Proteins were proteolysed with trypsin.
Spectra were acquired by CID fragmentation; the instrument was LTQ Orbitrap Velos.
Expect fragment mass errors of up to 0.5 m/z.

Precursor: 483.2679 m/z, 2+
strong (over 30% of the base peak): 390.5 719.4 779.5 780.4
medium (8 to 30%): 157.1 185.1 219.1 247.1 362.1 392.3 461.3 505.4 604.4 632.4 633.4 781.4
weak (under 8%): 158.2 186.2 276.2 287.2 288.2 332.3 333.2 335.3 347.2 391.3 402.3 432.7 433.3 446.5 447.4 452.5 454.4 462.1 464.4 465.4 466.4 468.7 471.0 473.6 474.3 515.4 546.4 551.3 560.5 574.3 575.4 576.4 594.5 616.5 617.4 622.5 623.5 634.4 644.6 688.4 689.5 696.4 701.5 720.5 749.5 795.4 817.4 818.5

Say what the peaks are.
[(392.3, "y4"), (505.4, "y5"), (604.4, "y6"), (719.4, "y7"), (818.5, "y8"), (247.1, "b2"), (362.1, "b3"), (461.3, "b4"), (574.3, "b5"), (701.5, "y7-H2O"), (219.1, "a2"), (433.3, "a4"), (546.4, "a5"), (462.1, "b4 M+1"), (720.5, "y7 M+1")]

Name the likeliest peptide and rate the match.
FVDVIGTSK, almost certain

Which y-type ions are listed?
y4, y5, y6, y7 and y8.